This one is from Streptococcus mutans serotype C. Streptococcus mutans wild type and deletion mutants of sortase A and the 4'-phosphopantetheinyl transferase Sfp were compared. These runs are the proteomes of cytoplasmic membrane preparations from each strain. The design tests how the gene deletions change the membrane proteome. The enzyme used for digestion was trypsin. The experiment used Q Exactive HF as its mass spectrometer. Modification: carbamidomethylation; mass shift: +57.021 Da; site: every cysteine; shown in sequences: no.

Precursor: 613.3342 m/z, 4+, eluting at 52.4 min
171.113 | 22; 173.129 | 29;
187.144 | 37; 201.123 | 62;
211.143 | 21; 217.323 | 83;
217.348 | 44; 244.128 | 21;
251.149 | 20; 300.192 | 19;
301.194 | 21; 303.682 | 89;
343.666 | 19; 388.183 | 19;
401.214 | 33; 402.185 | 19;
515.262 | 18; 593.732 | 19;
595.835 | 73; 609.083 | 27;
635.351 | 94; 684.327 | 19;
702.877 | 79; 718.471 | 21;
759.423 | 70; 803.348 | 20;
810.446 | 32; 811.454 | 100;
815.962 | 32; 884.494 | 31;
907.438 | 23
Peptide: QFVNHGHILVDGKRVDIPSYR
Confidence: good, 90%
Formula: C110H172N34O30
Theoretical neutral mass: 2449.2979 Da
Precursor mass error: +4.0 ppm
Intensity explained: 36%
Bond coverage: 6 of 20
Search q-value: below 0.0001
Taxon: Streptococcus mutans
Measured neutral mass: 2449.308 Da
Marked peaks:
171.113 | 22 = none; 173.129 | 29 = none;
187.144 | 37 = none; 201.123 | 62 = none;
211.143 | 21 = none; 217.323 | 83 = none;
217.348 | 44 = none; 244.128 | 21 = none;
251.149 | 20 = none; 300.192 | 19 = none;
301.194 | 21 = none; 303.682 | 89 = none;
343.666 | 19 = none; 388.183 | 19 = none;
401.214 | 33 = none; 402.185 | 19 = b(7)-NH3++;
515.262 | 18 = b(9)-NH3++; 593.732 | 19 = none;
595.835 | 73 = y(10)++; 609.083 | 27 = none;
635.351 | 94 = y(5); 684.327 | 19 = none;
702.877 | 79 = y(12)++; 718.471 | 21 = none;
759.423 | 70 = y(13)++; 803.348 | 20 = b(7)-NH3;
810.446 | 32 = none; 811.454 | 100 = none;
815.962 | 32 = y(14)++; 884.494 | 31 = y(15)++;
907.438 | 23 = none